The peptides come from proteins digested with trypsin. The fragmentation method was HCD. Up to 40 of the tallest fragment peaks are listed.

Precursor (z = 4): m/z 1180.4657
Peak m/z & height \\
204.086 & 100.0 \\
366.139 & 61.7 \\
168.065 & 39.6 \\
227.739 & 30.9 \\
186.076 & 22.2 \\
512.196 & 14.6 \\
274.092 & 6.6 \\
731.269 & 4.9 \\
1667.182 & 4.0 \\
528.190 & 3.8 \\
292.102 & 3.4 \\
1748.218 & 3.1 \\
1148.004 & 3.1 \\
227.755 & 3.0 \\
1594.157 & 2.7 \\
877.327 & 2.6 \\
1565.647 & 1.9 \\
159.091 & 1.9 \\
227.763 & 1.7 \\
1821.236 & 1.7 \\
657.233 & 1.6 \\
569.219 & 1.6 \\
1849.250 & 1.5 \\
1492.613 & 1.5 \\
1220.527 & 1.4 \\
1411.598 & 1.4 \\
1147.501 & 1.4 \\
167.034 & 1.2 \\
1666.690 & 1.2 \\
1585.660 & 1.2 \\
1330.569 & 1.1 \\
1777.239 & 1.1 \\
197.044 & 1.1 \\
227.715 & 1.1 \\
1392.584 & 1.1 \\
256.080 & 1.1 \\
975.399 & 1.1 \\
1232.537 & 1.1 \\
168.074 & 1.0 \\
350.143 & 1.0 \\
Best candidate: no peptide assigned
Precursor neutral mass: 4717.834 Da